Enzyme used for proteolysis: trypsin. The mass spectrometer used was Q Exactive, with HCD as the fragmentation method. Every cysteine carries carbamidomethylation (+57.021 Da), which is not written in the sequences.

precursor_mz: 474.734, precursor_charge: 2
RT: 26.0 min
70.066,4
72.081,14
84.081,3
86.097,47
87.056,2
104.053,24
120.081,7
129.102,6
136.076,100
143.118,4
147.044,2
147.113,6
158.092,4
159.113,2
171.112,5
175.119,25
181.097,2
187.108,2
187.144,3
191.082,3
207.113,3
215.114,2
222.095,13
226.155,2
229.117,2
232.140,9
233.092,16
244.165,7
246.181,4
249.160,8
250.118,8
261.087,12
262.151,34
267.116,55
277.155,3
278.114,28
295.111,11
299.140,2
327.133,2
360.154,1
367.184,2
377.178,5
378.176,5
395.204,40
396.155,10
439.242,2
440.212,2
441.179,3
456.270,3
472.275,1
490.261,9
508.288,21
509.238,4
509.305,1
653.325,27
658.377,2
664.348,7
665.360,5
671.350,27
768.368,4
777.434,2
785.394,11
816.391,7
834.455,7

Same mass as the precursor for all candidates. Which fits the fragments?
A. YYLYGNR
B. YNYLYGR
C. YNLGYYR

Answer: B
The number of matched b and y ions is 5 for A, 8 for B and 4 for C.

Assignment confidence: 0.99
Fragment ions:
mz,ion
175.12,y1 +R
232.14,y2 +G
395.20,y3 +Y
508.29,y4 +L
671.35,y5 +Y
785.39,y6 +N
278.11,b2 +YN
441.18,b3 +Y
158.09,y1-NH3
215.11,y2-NH3
378.18,y3-NH3
768.37,y6-NH3
261.09,b2-NH3
250.12,a2
249.16,int. YL-CO
277.16,int. YL
86.10,imm L/I
87.06,imm N
136.08,imm Y